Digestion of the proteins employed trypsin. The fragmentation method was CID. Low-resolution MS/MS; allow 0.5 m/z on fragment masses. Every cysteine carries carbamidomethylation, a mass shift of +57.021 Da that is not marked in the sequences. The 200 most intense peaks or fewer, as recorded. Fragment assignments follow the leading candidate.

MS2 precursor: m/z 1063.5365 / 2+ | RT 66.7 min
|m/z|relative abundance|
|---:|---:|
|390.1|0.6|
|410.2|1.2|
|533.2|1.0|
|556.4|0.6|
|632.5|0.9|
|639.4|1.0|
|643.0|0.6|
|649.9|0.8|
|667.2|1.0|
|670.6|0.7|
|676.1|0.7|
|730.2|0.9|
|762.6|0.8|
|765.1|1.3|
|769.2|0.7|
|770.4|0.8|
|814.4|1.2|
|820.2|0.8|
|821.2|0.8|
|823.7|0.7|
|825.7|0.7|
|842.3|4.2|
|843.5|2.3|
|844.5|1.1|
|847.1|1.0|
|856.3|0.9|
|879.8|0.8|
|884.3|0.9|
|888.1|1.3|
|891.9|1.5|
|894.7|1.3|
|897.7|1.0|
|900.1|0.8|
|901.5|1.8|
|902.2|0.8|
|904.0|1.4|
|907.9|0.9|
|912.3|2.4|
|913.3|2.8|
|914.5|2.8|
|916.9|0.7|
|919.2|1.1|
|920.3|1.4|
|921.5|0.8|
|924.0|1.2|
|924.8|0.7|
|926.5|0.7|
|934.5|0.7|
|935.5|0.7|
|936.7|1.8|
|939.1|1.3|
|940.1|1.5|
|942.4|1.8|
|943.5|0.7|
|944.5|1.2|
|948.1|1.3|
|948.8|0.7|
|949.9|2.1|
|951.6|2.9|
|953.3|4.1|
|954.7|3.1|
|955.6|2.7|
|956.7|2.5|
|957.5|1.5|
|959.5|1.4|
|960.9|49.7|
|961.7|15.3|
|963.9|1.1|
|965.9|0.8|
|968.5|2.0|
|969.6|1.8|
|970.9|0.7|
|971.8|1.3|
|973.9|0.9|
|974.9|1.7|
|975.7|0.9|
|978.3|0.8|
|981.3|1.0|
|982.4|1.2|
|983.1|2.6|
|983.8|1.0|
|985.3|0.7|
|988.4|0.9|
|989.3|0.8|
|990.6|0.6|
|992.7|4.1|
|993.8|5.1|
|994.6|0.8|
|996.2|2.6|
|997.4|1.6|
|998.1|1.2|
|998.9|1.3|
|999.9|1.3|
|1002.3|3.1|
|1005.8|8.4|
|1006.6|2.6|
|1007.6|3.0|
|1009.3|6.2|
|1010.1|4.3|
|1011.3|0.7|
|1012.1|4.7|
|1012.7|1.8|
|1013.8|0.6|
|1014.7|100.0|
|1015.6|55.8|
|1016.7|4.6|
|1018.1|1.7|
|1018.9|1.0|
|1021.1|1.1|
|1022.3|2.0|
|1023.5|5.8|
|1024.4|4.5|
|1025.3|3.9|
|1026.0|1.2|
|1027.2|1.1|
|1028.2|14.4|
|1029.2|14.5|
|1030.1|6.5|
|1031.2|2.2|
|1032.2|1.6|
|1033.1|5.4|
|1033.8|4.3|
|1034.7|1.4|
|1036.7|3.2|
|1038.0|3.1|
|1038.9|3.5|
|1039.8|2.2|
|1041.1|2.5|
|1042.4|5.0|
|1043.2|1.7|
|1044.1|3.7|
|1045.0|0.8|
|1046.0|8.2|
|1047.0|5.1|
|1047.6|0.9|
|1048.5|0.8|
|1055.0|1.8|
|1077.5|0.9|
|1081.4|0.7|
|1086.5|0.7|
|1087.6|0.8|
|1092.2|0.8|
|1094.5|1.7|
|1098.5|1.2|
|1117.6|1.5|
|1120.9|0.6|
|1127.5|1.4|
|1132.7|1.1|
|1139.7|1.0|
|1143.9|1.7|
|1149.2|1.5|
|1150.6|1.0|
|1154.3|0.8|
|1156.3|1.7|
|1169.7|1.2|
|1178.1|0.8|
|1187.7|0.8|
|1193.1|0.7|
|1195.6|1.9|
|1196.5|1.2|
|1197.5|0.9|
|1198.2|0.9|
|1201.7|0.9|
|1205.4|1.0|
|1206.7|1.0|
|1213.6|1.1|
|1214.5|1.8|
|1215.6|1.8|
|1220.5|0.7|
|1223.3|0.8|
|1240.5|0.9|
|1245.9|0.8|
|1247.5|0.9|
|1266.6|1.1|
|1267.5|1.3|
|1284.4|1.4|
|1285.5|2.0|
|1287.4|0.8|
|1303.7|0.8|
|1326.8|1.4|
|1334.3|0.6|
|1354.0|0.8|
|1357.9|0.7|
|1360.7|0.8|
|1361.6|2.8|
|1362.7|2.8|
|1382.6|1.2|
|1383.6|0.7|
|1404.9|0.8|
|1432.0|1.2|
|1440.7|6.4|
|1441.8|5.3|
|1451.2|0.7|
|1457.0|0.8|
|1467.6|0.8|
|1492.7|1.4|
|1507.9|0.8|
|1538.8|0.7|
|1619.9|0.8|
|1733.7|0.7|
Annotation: 842.3 [y8+] | 1028.2 [y18++] | 912.3 [b7+] | 1014.7 [parent-H3PO4++] | 843.5 [y8+ M+1]
Peptide matches:
1. ARS[+79.9663]IQEFSLTAPLVAESAR (good, 85%)
Modified residues: phosphorylation on S3
Elemental formula: C89H149N26O32P
Monoisotopic mass: 2125.0569 Da
Precursor error: +0.7 ppm
Explained intensity: 21%
Bonds covered: 3 of 18
Neutral mass: 2125.058 Da